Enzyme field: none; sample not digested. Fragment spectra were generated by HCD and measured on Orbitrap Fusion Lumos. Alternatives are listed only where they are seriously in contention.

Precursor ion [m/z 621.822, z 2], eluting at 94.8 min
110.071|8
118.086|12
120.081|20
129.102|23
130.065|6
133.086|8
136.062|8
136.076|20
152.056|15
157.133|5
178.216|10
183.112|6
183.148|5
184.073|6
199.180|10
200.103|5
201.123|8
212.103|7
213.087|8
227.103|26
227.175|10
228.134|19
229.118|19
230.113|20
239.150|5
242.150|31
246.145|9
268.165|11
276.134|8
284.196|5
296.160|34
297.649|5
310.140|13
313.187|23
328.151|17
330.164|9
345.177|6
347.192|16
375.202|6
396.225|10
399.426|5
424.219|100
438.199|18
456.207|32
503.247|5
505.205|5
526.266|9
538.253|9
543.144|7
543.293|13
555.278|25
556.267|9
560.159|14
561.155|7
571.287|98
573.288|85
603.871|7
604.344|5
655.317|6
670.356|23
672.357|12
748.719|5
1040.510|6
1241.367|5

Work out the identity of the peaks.
118.086 -> y1 +V | 246.145 -> y2 +Q | 347.192 -> y3 +T | 573.288 -> y5 +PE | 672.357 -> y6 +V | 296.160 -> b3 +(pyro)-QAL | 424.219 -> b4 +Q | 571.287 -> b5 +F | 670.356 -> b6 +V | 228.134 -> y2-H2O | 229.118 -> y2-NH3 | 330.164 -> y3-NH3 | 555.278 -> y5-H2O | 268.165 -> a3 | 396.225 -> a4 | 543.293 -> a5 | 212.103 -> internal TQ-H2O | 227.103 -> internal PE | 230.113 -> internal TQ | 242.150 -> internal LQ | 276.134 -> internal QF | 310.140 -> internal PET-H2O | 313.187 -> internal ALQ | 328.151 -> internal PET | 375.202 -> internal QFV | 456.207 -> internal PETQ | 120.081 -> immonium F

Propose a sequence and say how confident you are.
(pyro)-QALQFVPETQV
P(correct): 99%

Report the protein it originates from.
Cytochrome b-c1 complex subunit 1, mitochondrial (UQCRC1, P31930), residues 40 to 50.

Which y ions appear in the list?
y1, y2, y3, y5 and y6.